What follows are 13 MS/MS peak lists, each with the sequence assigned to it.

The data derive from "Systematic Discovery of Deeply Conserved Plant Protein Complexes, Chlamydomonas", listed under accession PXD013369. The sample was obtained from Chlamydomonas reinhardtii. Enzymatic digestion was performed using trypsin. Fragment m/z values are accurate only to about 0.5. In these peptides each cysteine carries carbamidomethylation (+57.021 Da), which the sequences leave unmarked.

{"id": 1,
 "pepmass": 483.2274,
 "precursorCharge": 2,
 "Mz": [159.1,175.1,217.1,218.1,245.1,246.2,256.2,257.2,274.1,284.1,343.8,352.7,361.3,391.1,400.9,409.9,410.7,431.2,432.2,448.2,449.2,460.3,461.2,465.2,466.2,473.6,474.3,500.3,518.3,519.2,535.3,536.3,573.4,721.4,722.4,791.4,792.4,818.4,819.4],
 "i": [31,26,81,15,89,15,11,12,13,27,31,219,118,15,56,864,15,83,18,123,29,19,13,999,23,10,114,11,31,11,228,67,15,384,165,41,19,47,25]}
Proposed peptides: {"FPWSGTDR": "near certain"}
Calculated monoisotopic mass: 964.4403 Da
Precursor mass error: -0.0 ppm
Bond coverage: 5 of 7
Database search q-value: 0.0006
Labelled peaks: immonium W at 159.1, y1+ at 175.1, a2+ at 217.1, b2+ at 245.1, y6++ at 361.3, y7-H2O++ at 400.9, y7++ at 409.9, b3+ at 431.2, b3+ iso1 at 432.2, y4+ at 448.2, y4+ iso1 at 449.2, prec-H2O++ at 474.3, y5+ at 535.3, y5+ iso1 at 536.3, y6+ at 721.4, y6+ iso1 at 722.4, b7+ at 791.4, b7+ iso1 at 792.4, y7+ at 818.4, y7+ iso1 at 819.4

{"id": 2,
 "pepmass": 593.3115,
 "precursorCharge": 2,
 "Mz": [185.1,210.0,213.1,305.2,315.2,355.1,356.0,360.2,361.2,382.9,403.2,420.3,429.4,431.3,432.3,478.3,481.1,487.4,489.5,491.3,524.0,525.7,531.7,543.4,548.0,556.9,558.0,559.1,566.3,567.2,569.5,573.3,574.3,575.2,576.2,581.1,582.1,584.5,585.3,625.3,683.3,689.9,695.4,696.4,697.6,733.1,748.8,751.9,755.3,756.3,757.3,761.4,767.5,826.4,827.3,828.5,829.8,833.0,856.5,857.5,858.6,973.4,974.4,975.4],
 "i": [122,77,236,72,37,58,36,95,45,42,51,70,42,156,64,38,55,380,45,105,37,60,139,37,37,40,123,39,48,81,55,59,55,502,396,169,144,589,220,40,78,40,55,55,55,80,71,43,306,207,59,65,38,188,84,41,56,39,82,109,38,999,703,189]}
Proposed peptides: {"VIFAYTADGTK": "near certain"}
Calculated monoisotopic mass: 1184.6077 Da
Precursor mass error: +0.6 ppm
Bond coverage: 6 of 10
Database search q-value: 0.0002
Labelled peaks: a2+ at 185.1, b2+ at 213.1, y3+ at 305.2, b3+ at 360.2, y4+ at 420.3, b4+ at 431.3, b4+ iso1 at 432.3, y9++ at 487.4, y5+ at 491.3, a5+ at 566.3, y6-NH3+ at 575.2, prec-H2O++ at 584.5, b6+ at 695.4, y7+ at 755.3, y8+ at 826.4, y8+ iso1 at 827.3, y9+ at 973.4, y9+ iso1 at 974.4

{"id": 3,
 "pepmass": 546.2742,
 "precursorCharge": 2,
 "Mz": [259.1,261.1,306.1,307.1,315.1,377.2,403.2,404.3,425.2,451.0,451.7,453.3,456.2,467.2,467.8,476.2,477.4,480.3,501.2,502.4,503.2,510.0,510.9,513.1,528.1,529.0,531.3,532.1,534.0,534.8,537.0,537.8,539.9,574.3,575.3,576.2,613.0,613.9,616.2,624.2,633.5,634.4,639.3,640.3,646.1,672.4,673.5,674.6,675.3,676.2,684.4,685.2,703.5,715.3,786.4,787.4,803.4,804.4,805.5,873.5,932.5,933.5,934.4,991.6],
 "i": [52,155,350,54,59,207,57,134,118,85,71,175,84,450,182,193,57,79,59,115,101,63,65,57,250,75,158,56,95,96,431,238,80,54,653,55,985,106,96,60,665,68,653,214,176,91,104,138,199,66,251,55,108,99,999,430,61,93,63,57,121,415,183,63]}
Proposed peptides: {"TGFFYVTEK": "near certain"}
Calculated monoisotopic mass: 1090.5335 Da
Precursor mass error: +0.3 ppm
Bond coverage: 5 of 8
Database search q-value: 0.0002
Labelled peaks: y2-NH3+ at 259.1, b3+ at 306.1, y3+ at 377.2, a4+ at 425.2, b4+ at 453.3, y7++ at 467.2, y4+ at 476.2, y4+ iso1 at 477.4, prec-H2O++ at 537.0, b5+ at 616.2, y5+ at 639.3, y5+ iso1 at 640.3, b6+ at 715.3, y6+ at 786.4, y6+ iso1 at 787.4, y7+ at 933.5, y7+ iso1 at 934.4

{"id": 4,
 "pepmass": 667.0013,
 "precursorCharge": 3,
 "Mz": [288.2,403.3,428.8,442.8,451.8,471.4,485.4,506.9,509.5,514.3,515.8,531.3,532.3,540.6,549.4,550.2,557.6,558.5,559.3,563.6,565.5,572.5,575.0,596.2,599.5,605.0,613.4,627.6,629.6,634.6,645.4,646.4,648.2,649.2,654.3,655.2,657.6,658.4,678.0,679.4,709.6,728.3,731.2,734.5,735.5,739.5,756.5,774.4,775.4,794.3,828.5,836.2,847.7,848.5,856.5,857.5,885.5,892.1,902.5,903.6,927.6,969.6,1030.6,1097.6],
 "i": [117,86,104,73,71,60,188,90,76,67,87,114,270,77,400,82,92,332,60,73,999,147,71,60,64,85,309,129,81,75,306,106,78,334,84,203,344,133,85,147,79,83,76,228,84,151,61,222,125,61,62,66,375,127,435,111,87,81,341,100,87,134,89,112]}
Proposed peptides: {"YEQHVAQLQQELEDLR": "near certain"}
Calculated monoisotopic mass: 1997.9807 Da
Precursor mass error: +0.7 ppm
Bond coverage: 10 of 15
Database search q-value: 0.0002
Labelled peaks: y2+ at 288.2, y3+ at 403.3, b7++ at 428.8, y7++ at 451.8, b8++ at 485.4, y8-H2O++ at 506.9, y4-H2O+ at 514.3, y8++ at 515.8, y4+ at 532.3, b9++ at 549.4, b4+ at 558.5, b4+ iso1 at 559.3, y9++ at 572.5, b10++ at 613.4, y5+ at 645.4, y5+ iso1 at 646.4, b11++ at 678.0, b6+ at 728.3, b12++ at 734.5, y6-H2O+ at 756.5, y6+ at 774.4, y6+ iso1 at 775.4, a7+ at 828.5, b14-H2O++ at 847.7, b7+ or b14++ at 856.5, y7+ at 902.5, y7+ iso1 at 903.6, b8+ at 969.6, y8+ at 1030.6, b9+ at 1097.6

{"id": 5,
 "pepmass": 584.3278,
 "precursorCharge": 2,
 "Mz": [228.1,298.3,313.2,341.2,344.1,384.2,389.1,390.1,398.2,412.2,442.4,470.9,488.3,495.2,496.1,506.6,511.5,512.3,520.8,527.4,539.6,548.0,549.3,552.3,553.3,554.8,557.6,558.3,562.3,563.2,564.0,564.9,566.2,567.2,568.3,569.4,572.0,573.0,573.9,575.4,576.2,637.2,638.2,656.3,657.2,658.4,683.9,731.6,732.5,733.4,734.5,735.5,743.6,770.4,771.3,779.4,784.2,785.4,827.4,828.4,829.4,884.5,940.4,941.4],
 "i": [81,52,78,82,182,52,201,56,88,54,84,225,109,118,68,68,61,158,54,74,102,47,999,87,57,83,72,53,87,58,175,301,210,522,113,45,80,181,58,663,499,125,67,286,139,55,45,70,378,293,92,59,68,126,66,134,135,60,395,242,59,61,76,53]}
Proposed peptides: {"GGIIGNPAVANGK": "near certain"}
Calculated monoisotopic mass: 1166.6408 Da
Precursor mass error: +0.2 ppm
Bond coverage: 7 of 12
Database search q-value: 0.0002
Labelled peaks: b3+ at 228.1, a4+ at 313.2, b4+ at 341.2, y4+ at 389.1, y4+ iso1 at 390.1, b5+ at 398.2, y10++ at 470.9, y5+ at 488.3, b6-NH3+ at 495.2, b6+ at 512.3, y11++ at 527.4, prec-H2O++ at 575.4, y7+ at 656.3, y7+ iso1 at 657.2, y8+ at 770.4, y8+ iso1 at 771.3, b9+ at 779.4, y9+ at 827.4, y9+ iso1 at 828.4, y10+ at 940.4, y10+ iso1 at 941.4

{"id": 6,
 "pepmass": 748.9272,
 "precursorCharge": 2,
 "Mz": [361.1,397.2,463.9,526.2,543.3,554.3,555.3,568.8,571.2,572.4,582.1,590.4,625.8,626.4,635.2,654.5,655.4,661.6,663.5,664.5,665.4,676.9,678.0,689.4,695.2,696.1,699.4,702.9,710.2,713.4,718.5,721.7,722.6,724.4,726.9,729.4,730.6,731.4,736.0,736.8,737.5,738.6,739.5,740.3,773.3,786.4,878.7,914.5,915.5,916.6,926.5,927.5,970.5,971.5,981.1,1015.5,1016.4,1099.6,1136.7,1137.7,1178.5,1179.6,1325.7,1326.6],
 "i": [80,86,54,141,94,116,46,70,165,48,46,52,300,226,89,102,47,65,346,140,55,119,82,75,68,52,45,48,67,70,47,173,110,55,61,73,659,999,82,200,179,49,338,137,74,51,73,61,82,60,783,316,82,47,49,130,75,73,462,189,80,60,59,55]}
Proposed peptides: {"VFNPIPGLQAAIEK": "very likely"}
Calculated monoisotopic mass: 1495.8399 Da
Precursor mass error: -0.0 ppm
Bond coverage: 4 of 13
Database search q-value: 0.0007
Labelled peaks: b3+ at 361.1, y9++ at 463.9, a5+ at 543.3, b5-NH3+ at 554.3, b5-NH3+ iso1 at 555.3, y11++ at 568.8, b5+ at 571.2, b5+ iso1 at 572.4, y12++ at 625.8, y13++ at 699.4, prec-H2O++ at 739.5, y9+ at 926.5, y9+ iso1 at 927.5, y11+ at 1136.7, y11+ iso1 at 1137.7

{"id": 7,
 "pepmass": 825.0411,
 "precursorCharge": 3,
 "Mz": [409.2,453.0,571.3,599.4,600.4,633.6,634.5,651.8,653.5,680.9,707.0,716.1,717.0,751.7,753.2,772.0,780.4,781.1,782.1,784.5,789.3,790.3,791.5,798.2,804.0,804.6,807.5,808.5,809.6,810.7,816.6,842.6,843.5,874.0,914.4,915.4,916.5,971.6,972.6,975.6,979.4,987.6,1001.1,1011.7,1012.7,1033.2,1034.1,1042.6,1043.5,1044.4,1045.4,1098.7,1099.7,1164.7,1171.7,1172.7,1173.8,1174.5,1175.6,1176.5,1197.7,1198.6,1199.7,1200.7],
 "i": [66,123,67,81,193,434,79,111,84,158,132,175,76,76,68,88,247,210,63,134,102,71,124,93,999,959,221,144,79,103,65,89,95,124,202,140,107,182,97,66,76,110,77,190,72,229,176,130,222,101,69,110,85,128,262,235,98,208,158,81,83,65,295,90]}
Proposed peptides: {"IRTAETGLEAEKMEGGM(ox)EDMMK": "very likely"}
Calculated monoisotopic mass: 2472.1005 Da
Precursor mass error: +0.4 ppm
Bond coverage: 12 of 21
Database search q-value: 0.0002
Labelled peaks: y3+ at 409.2, b5+ at 571.3, y11++ at 651.8, y5+ at 653.5, b13++ at 716.1, b14++ at 780.4, y14++ at 816.6, b8+ at 842.6, y8+ at 914.4, y8+ iso1 at 915.4, b9+ at 971.6, b9+ iso1 at 972.6, b18++ at 975.6, b19++ at 1033.2, b10+ at 1042.6, y9+ at 1043.5, y9+ iso1 at 1044.4, b20++ at 1098.7, b11+ at 1171.7, b11+ iso1 at 1172.7, y10+ at 1174.5, y10+ iso1 at 1175.6

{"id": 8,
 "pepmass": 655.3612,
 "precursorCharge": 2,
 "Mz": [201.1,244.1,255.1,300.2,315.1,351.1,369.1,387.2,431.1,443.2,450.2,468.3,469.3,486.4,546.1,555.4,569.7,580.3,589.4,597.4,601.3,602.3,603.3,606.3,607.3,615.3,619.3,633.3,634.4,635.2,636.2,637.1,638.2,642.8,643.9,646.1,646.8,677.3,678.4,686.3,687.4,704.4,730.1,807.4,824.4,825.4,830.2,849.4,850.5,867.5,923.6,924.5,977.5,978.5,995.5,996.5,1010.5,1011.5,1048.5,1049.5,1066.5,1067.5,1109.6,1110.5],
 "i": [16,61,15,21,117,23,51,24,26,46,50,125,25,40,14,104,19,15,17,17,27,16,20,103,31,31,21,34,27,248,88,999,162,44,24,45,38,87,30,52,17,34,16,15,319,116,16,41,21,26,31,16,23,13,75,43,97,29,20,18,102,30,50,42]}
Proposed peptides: {"SIVSVFAYQAPK": "near certain"}
Calculated monoisotopic mass: 1308.7078 Da
Precursor mass error: +0.0 ppm
Bond coverage: 9 of 11
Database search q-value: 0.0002
Labelled peaks: b2+ at 201.1, y2+ at 244.1, b3+ at 300.2, y3+ at 315.1, b4-H2O+ at 369.1, b4+ at 387.2, y4+ at 443.2, b5-H2O+ at 468.3, b5+ at 486.4, y10++ at 555.4, y5+ at 606.3, y5+ iso1 at 607.3, b6-H2O+ at 615.3, b6+ at 633.3, y6+ at 677.3, y6+ iso1 at 678.4, b7-H2O+ at 686.3, b7+ at 704.4, y7+ at 824.4, y7+ iso1 at 825.4, b8-H2O+ at 849.4, b8-H2O+ iso1 at 850.5, b8+ at 867.5, y8+ at 923.6, y8+ iso1 at 924.5, b9-H2O+ at 977.5, b9+ at 995.5, b9+ iso1 at 996.5, y9+ at 1010.5, y9+ iso1 at 1011.5, b10-H2O+ at 1048.5, b10+ at 1066.5, b10+ iso1 at 1067.5, y10+ at 1109.6, y10+ iso1 at 1110.5

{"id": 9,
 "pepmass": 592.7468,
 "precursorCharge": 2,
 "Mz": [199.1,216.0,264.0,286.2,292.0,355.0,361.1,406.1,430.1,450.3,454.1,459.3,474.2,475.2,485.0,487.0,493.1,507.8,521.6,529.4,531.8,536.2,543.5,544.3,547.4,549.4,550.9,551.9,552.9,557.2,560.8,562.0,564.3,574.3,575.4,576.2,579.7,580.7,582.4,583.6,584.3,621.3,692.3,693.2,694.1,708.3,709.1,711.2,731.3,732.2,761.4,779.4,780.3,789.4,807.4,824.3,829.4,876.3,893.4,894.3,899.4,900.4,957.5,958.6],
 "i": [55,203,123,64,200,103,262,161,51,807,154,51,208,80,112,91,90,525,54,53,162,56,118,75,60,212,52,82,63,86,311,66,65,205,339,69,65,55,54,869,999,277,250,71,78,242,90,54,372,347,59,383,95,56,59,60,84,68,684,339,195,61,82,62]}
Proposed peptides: {"CMNSAM(ox)LGER": "near certain"}
Calculated monoisotopic mass: 1183.4784 Da
Precursor mass error: +0.5 ppm
Bond coverage: 6 of 9
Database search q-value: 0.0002
Labelled peaks: a2+ at 264.0, y2-H2O+ at 286.2, b2+ at 292.0, y3+ at 361.1, b3+ at 406.1, y4+ at 474.2, y4+ iso1 at 475.2, b4+ at 493.1, a5+ at 536.2, prec-H2O++ at 583.6, y5+ at 621.3, y6+ at 692.3, b6+ at 711.2, y7-H2O+ at 761.4, y7+ at 779.4, y7+ iso1 at 780.3, b7-NH3+ at 807.4, b7+ at 824.3, y8-NH3+ at 876.3, y8+ at 893.4, y8+ iso1 at 894.3

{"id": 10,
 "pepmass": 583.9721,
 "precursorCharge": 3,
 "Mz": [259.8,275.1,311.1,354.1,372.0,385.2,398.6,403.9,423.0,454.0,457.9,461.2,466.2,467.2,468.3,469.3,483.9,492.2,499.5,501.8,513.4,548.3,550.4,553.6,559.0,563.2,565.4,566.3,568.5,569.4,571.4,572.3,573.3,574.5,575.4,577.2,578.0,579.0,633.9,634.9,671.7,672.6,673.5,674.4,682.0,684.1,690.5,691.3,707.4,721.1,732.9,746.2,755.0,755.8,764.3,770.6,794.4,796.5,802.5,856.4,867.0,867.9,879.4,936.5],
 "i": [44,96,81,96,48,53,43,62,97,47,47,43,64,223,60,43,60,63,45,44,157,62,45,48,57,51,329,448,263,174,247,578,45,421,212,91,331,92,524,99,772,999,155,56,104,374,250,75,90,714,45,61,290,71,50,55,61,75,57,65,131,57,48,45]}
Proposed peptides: {"QLELLQTQYDQDKK": "near certain"}
Calculated monoisotopic mass: 1748.8945 Da
Precursor mass error: -0.0 ppm
Bond coverage: 7 of 13
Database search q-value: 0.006
Labelled peaks: y2+ at 275.1, b3-NH3+ at 354.1, y10+++ at 423.0, b4-NH3+ at 467.2, b4-NH3+ iso1 at 468.3, y8++ at 513.4, y9-H2O++ at 568.5, y9++ at 577.2, y10++ at 633.9, y11++ at 690.5, b6-H2O+ at 707.4, y12++ at 755.0, y6+ at 796.5

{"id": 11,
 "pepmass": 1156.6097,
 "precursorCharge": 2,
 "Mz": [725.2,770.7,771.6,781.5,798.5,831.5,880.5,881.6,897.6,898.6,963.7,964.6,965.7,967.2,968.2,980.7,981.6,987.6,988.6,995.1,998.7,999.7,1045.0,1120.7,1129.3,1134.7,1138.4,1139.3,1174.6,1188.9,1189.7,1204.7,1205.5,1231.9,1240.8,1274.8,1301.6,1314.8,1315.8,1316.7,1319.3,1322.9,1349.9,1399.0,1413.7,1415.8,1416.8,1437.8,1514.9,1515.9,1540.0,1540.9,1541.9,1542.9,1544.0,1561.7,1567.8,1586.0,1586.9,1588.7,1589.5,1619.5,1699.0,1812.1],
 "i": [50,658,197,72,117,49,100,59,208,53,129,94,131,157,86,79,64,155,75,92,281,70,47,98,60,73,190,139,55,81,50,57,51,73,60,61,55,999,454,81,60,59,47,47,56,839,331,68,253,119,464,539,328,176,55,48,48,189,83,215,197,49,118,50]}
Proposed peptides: {"SDNAIILAVTPANADLATSDALR": "very likely"}
Calculated monoisotopic mass: 2311.2020 Da
Precursor mass error: +1.3 ppm
Bond coverage: 6 of 22
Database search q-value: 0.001
Labelled peaks: b8-NH3+ at 781.5, b8+ at 798.5, b9-NH3+ at 880.5, b9-NH3+ iso1 at 881.6, b9+ at 897.6, b9+ iso1 at 898.6, b10-H2O+ at 980.7, b10+ at 998.7, b10+ iso1 at 999.7, y13+ at 1314.8, y13+ iso1 at 1315.8, y14+ at 1415.8, y14+ iso1 at 1416.8, y15+ at 1514.9, y15+ iso1 at 1515.9, y16-H2O+ at 1567.8, y16+ at 1586.0, y16+ iso1 at 1586.9, y17+ at 1699.0, y18+ at 1812.1

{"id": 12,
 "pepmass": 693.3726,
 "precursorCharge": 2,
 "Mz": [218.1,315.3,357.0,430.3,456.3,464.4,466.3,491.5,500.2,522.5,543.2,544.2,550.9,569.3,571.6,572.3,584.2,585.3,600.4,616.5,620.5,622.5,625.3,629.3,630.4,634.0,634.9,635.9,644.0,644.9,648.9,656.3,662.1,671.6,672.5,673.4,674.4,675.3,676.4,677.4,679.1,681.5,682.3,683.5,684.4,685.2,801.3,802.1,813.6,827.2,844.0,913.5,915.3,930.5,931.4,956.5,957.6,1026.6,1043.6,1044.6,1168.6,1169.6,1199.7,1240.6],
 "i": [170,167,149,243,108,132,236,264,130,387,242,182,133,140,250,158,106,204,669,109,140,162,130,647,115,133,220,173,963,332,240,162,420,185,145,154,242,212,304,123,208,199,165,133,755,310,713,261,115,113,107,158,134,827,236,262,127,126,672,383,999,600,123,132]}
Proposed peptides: {"VSGVIETNRPDAK": "near certain"}
Calculated monoisotopic mass: 1384.7310 Da
Precursor mass error: -0.3 ppm
Bond coverage: 8 of 12
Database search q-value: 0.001
Labelled peaks: y2+ at 218.1, y4+ at 430.3, b5+ at 456.3, y9++ at 522.5, y5-NH3+ at 569.3, b6+ at 585.3, y11++ at 600.4, b12++ at 620.5, y12++ at 644.0, prec-H2O++ at 684.4, y7+ at 801.3, y8-NH3+ at 913.5, y8+ at 930.5, y8+ iso1 at 931.4, b9+ at 956.5, b9+ iso1 at 957.6, y9+ at 1043.6, y9+ iso1 at 1044.6, b11+ at 1168.6, b11+ iso1 at 1169.6, y11+ at 1199.7

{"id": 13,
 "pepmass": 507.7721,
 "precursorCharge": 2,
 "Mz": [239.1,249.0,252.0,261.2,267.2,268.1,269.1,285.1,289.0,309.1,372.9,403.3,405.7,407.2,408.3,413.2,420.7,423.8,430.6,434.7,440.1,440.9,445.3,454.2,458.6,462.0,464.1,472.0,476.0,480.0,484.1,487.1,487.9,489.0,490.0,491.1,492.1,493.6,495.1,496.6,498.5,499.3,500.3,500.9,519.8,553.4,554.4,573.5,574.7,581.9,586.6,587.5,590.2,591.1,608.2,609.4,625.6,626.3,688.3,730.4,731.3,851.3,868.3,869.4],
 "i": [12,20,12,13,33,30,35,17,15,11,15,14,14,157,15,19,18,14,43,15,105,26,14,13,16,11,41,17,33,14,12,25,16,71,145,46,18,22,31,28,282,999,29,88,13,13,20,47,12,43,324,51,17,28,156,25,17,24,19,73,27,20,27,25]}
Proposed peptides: {"QRPPEPYK": "very likely"}
Calculated monoisotopic mass: 1013.5294 Da
Precursor mass error: +0.2 ppm
Bond coverage: 2 of 7
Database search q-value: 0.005
Labelled peaks: b2-H2O+ at 267.2, y3+ at 407.2, y3+ iso1 at 408.3, prec-H2O++ at 498.5, b5-NH3+ at 591.1, b5+ at 608.2, b5+ iso1 at 609.4, y6+ at 730.4, y6+ iso1 at 731.3